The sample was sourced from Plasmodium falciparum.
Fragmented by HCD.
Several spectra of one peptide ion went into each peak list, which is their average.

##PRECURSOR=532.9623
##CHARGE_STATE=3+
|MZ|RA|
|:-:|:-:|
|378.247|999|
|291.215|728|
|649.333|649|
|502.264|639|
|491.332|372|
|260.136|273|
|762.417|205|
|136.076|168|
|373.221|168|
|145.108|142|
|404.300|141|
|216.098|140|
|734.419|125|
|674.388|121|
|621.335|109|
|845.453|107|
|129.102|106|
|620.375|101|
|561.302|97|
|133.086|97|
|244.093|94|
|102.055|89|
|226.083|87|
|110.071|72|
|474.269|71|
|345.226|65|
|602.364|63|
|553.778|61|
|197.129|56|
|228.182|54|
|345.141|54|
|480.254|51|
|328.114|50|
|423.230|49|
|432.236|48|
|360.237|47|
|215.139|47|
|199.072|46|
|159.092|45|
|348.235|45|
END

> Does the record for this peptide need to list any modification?
The answer is yes: an iTRAQ 4-plex tag on the N-terminus and an iTRAQ 4-plex tag on K11.

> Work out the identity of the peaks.
291.22 is y(1), 378.25 is y(2), 491.33 is y(3), 620.38 is y(4), 734.42 is y(5), 260.14 is b(1), 373.22 is b(2), 502.26 is b(3), 649.33 is b(4), 762.42 is b(5), 360.24 is y(2)-H2O, 602.36 is y(4)-H2O, 845.45 is b(6)-H2O, 345.23 is a(2), 474.27 is a(3), 621.34 is a(4), 197.13 is int LT-H2O, 215.14 is int LT, 216.10 is int TN, 226.08 is int NE-H2O, 244.09 is int NE, 345.14 is int TNE, 102.06 is E immonium, 145.11 is whole tag

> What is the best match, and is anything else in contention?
{"(itraq4)-DIEFLTNELSK(itraq4)": 0.99}